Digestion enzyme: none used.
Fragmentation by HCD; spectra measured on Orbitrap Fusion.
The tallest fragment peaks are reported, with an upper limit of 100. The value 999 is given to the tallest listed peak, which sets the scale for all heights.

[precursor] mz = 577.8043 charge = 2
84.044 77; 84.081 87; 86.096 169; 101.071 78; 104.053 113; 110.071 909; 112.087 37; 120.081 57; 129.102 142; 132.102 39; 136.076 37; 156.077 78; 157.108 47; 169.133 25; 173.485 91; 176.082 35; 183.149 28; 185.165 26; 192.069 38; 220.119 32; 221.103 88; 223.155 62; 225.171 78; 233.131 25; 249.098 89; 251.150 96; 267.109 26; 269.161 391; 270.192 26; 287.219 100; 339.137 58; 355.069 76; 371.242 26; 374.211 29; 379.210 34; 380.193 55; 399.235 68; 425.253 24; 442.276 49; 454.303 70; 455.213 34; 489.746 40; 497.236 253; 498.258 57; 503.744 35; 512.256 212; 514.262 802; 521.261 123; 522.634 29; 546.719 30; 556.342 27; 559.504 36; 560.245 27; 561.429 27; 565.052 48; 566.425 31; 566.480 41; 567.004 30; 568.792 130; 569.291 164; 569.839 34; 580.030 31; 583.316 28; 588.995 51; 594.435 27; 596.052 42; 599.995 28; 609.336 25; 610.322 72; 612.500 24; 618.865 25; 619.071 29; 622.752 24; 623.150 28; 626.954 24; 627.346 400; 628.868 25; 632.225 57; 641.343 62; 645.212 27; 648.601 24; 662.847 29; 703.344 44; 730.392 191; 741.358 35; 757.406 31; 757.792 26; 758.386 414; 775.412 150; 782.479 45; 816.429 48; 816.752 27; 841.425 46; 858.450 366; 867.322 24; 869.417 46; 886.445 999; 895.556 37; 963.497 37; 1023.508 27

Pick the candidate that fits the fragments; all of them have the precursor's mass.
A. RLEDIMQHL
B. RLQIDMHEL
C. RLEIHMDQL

Chosen: A (RLEDIMQHL). Matched fragment ions of the b and y series: 11 for A, 6 for B and 5 for C.

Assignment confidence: 0.99
Assigned peaks: [(84.044, "Imm-E-H2O"), (86.096, "Imm-L/I"), (101.071, "Imm-Q"), (104.053, "Imm-M"), (110.071, "Imm-H"), (112.087, "Imm-R-NH3"), (132.102, "y1"), (251.150, "y2-H2O"), (269.161, "y2"), (270.192, "b2"), (371.242, "a3"), (379.210, "y3-H2O"), (380.193, "y3-NH3"), (399.235, "b3"), (497.236, "b4-NH3"), (503.744, "b8-NH3++"), (512.256, "b8++"), (514.262, "b4"), (568.792, "precursor-H2O++"), (569.291, "precursor-NH3++"), (609.336, "b5-H2O"), (610.322, "b5-NH3"), (627.346, "b5"), (641.343, "y5"), (730.392, "a6"), (741.358, "b6-NH3"), (758.386, "b6"), (858.450, "a7"), (869.417, "b7-NH3"), (886.445, "b7"), (1023.508, "b8")]
Probably mixed in: M[Oxidation]LISAGLPPLK/2 at m/z 578.35, with b3 374.211, y4 454.303, y8 782.479, y9 895.556